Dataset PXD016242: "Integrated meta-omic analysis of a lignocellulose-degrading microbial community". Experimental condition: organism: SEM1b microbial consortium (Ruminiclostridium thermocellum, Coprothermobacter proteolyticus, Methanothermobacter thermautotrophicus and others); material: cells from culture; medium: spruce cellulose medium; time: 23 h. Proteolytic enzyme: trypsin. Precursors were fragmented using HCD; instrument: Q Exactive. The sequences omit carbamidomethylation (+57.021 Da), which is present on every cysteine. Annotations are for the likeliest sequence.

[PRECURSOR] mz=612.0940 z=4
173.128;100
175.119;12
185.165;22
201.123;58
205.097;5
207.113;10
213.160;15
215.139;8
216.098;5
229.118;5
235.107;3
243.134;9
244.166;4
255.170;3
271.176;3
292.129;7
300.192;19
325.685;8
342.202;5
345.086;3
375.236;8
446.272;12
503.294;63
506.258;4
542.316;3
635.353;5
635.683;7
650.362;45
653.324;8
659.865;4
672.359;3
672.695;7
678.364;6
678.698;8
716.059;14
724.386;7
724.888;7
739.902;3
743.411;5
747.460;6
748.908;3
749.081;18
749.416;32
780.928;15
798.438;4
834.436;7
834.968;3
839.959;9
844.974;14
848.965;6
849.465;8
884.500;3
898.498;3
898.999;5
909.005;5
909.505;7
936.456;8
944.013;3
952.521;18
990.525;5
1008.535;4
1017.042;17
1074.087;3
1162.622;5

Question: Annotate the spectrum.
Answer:
mz,ion
173.128,a(2)
175.119,y(1)
185.165,internal LV-CO
201.123,b(2)
205.097,internal FG
213.160,internal LV
215.139,internal LE-CO
216.098,internal SQ
243.134,internal LE
271.176,y(2)-NH3
300.192,b(3)
325.685,y(6)^2+
342.202,internal VLE
375.236,y(3)
446.272,y(4)
503.294,y(5)
542.316,b(5)
635.353,y(18)^3+
635.683,y(18)^3+ M+1
650.362,y(6)
659.865,y(13)^2+
678.364,y(19)^3+
678.698,y(19)^3+ M+1
716.059,y(20)^3+
724.386,y(14)^2+
724.888,y(14)^2+ M+1
749.081,y(21)^3+
749.416,y(21)^3+ M+1
780.928,y(15)^2+
798.438,b(15)^2+
839.959,b(16)-H2O^2+
844.974,y(16)^2+
848.965,b(16)^2+
849.465,b(16)^2+ M+1
898.498,b(17)^2+
898.999,b(17)^2+ M+1
909.005,y(17)^2+
909.505,y(17)^2+ M+1
944.013,y(18)-NH3^2+
952.521,y(18)^2+
1008.535,y(19)-NH3^2+
1017.042,y(19)^2+
1162.622,y(12)

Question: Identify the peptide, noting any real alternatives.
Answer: SLVLESQKLERPSAGTVFGASLR
Confidence in the match: 99%
Runners-up: none